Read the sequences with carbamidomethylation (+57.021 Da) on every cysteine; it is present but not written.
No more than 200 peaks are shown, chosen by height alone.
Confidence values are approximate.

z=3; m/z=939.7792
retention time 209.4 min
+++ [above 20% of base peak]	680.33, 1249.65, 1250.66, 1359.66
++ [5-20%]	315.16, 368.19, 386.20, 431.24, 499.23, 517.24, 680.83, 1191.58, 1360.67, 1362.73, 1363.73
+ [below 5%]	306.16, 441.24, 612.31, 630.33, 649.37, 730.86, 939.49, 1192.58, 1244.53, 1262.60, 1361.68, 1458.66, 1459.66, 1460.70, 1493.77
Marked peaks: 431.24 is y3, 1191.58 is y11, 1262.60 is y12, 1359.66 is y13, 680.33 is y13²⁺, 1460.70 is y14, 730.86 is y14²⁺, 1244.53 is b10, 1458.66 is b12, 306.16 is a2, 680.83 is y13²⁺ iso1, 1192.58 is y11 iso1, 1360.67 is y13 iso1, 1361.68 is y13 iso2, 1459.66 is b12 iso1
Peptide call: WFNDEKGYGFITPAGGGDDLFVHFK
ID confidence: 0.90
PTMs: none
Elemental formula: C134H181N31O37
Calculated monoisotopic mass: 2816.3235 Da
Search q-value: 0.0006
Source protein: Nucleic acid cold-shock chaperone (cspA-II, Q88K29)
Taxon: Pseudomonas putida
Further peaks fit a co-eluting peptide: SVQAMLPAADVFPYTIR/2 at m/z 939.99, with 315.16 is b3, 386.20 is b4, 517.24 is b5, 630.33 is b6, 649.37 is y5, 1249.65 is y11, 1362.73 is y12, 1493.77 is y13

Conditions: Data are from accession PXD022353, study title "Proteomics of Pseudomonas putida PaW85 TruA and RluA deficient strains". The sample was obtained from Pseudomonas putida KT2440. Recorded for this sample: strain: PaW85 (KT2440 isogenic); material: whole cells; genotype: truA deletion; medium: M9 glucose + casamino acids; time: mid-log phase. Protein digestion was performed with trypsin. Acquisition was done on LTQ Orbitrap XL.